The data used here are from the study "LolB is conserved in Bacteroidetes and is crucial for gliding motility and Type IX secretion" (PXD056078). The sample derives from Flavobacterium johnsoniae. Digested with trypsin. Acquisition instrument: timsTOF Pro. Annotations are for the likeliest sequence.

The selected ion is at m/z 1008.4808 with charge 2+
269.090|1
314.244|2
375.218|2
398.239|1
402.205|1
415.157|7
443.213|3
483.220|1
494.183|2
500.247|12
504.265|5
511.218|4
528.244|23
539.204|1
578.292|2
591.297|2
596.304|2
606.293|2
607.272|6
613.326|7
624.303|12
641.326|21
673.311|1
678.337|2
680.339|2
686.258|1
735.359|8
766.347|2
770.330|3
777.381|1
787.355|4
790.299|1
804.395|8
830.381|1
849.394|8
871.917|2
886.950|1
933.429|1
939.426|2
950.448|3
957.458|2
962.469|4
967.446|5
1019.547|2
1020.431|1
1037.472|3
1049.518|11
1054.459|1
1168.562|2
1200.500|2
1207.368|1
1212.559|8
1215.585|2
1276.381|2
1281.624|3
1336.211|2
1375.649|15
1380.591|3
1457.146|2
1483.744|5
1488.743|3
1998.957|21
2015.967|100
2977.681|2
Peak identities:
375.218	y3 +EVK
504.265	y4 +E
591.297	y5 +S
678.337	y6 +S
735.359	y7 +G
849.394	y8 +N
962.469	y9 +L
1049.518	y10 +S
1212.559	y11 +Y
1375.649	y12 +Y
1488.743	y13 +I
886.950	y16++ +NGL
415.157	b4
528.244	b5 +L
641.326	b6 +I
804.395	b7 +Y
967.446	b8 +Y
1281.624	b11 +SLN
511.218	b5-NH3
624.303	b6-NH3
787.355	b7-NH3
1037.472	b9-NH3
500.247	a5
2015.967	p
398.239	int(NGLI)
Proposed sequence: NENGLIYYSLNGSSEEVK - 0.99
Molecular formula: C87H134N22O33
Mass error: -0.7 ppm
Bonds covered: 13 of 17